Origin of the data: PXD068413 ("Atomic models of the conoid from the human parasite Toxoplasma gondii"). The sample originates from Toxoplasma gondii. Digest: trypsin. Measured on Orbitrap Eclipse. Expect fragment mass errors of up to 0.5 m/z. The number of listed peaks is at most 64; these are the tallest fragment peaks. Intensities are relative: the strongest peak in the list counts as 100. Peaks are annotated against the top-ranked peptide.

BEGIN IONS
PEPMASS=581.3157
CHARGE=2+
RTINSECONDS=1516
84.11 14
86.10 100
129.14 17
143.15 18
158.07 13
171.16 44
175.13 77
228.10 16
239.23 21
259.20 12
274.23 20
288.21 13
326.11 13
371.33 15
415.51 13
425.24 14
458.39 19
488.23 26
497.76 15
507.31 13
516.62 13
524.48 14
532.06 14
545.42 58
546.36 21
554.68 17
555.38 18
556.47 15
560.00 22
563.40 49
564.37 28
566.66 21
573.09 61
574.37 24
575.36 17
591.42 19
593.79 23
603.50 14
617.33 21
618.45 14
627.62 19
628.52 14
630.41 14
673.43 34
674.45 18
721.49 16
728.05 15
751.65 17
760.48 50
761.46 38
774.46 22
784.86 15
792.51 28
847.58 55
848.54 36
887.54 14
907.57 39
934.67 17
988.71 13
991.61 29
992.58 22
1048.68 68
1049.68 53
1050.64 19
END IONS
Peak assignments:
y1 175.13
y2 288.21
y4 458.39
y5 545.42
y6 673.43
y7 760.48
y8 847.58
y9 934.67
y10 991.61
y11 1048.68
b2 171.16
b3 228.10
b7 617.33
a2 143.15
y5 13C 546.36
y6 13C 674.45
y8 13C 848.54
y10 13C 992.58
y11 13C 1049.68
Best candidate: LGGSSSQSGLLR, 99%
Molecular formula: C47H84N16O18 | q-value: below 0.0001 | Order taken from the database: G9-L10